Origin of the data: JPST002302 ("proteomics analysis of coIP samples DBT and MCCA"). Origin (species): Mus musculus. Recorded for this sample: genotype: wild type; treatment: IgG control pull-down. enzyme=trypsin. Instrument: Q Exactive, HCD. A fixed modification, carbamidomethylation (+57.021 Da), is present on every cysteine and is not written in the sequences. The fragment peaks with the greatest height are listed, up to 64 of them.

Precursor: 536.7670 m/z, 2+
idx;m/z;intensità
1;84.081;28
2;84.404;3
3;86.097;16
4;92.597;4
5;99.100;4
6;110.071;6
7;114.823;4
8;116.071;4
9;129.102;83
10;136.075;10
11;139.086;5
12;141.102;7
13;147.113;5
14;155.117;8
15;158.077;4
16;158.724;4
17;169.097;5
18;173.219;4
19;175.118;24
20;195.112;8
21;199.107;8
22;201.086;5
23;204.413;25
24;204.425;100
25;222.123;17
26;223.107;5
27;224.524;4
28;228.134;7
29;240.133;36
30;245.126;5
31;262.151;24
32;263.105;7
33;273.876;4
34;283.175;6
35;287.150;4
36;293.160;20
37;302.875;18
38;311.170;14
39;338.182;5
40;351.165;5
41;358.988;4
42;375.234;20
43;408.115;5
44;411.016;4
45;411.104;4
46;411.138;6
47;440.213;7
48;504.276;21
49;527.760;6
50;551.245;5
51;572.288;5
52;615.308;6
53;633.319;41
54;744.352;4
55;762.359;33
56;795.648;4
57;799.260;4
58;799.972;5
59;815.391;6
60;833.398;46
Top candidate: [Gln->pyro-Glu]-QKAEEELSR (prob. 99%)
Mods: cyclisation to pyroglutamate on the N-terminus; Precursor error: -0.2 ppm; Share of listed intensity explained: 50%; Bond coverage: 7 of 8; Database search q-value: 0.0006; From protein: Desmoplakin (Dsp, E9Q557); Residues: 1583-1591; Species: Mus musculus; Stretches of unproven order: Q1-K2
Explained peaks: [(175.118, "y1"), (262.151, "y2"), (375.234, "y3"), (504.276, "y4"), (633.319, "y5"), (762.359, "y6"), (833.398, "y7"), (240.133, "b2"), (311.170, "b3"), (440.213, "b4"), (245.126, "y2-NH3"), (615.308, "y5-H2O"), (744.352, "y6-H2O"), (815.391, "y7-H2O"), (222.123, "b2-H2O"), (223.107, "b2-NH3"), (293.160, "b3-H2O"), (551.245, "b5-H2O"), (283.175, "a3"), (527.760, "precursor-H2O^2"), (201.086, "int. AE"), (84.081, "immonium K-NH3"), (86.097, "immonium L/I")]